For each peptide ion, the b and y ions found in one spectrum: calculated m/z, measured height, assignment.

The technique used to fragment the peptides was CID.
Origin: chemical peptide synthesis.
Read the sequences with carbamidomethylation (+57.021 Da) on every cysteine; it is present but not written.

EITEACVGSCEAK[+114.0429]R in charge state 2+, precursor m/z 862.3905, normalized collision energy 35
> 417.26 0.080 [y2]
> 473.22 0.020 [b4]
> 488.29 0.110 [y3]
> 544.26 0.070 [b5]
> 590.76 0.020 [y9++]
> 617.34 0.090 [y4]
> 626.28 0.090 [y10++]
> 690.80 0.110 [y11++]
> 704.29 0.060 [b6]
> 741.33 0.350 [y12++]
> 775.33 0.020 [b13++]
> 777.37 0.150 [y5]
> 803.36 0.090 [b7]
> 921.42 1.000 [y7]
> 947.41 0.030 [b9]
> 1020.49 0.350 [y8]
> 1180.52 0.360 [y9]
> 1251.56 0.170 [y10]
> 1307.52 0.050 [b12]
> 1380.60 0.030 [y11]
> 1481.65 0.020 [y12]
> 1549.66 0.100 [b13]

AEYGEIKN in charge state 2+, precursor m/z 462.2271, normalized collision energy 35
> 133.06 0.030 [y1]
> 201.09 0.440 [b2]
> 261.16 0.130 [y2]
> 362.19 0.240 [y6++]
> 364.15 0.120 [b3]
> 374.24 0.150 [y3]
> 396.20 0.090 [b7++]
> 421.17 0.040 [b4]
> 426.71 0.030 [y7++]
> 503.28 0.040 [y4]
> 550.21 0.080 [b5]
> 560.30 0.290 [y5]
> 663.30 0.270 [b6]
> 723.37 1.000 [y6]
> 791.39 0.310 [b7]
> 852.41 0.010 [y7]

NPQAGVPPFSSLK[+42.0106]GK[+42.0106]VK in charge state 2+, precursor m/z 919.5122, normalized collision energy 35
> 411.20 0.020 [b4]
> 468.22 0.020 [b5]
> 539.32 0.050 [y9++]
> 567.29 0.250 [b6]
> 636.37 0.060 [y11++]
> 813.96 0.040 [y15++]
> 843.53 0.010 [y7]
> 862.49 0.070 [y16++]
> 930.56 0.010 [y8]
> 1174.68 0.020 [y10]
> 1271.74 1.000 [y11]
> 1370.80 0.010 [y12]
> 1427.83 0.060 [y13]
> 1498.86 0.040 [y14]
> 1691.91 0.010 [b16]

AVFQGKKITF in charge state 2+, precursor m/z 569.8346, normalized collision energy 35
> 166.09 0.020 [y1]
> 171.11 0.020 [b2]
> 267.13 0.170 [y2]
> 318.18 0.040 [b3]
> 380.22 0.020 [y3]
> 411.25 0.050 [y7++]
> 436.77 0.040 [b8++]
> 446.24 0.030 [b4]
> 484.78 1.000 [y8++]
> 487.30 0.260 [b9++]
> 503.26 0.020 [b5]
> 508.31 0.070 [y4]
> 534.32 0.090 [y9++]
> 631.36 0.020 [b6]
> 636.41 0.030 [y5]
> 693.43 0.280 [y6]
> 759.45 0.090 [b7]
> 821.49 0.050 [y7]
> 872.54 0.230 [b8]
> 968.56 0.130 [y8]
> 973.58 0.030 [b9]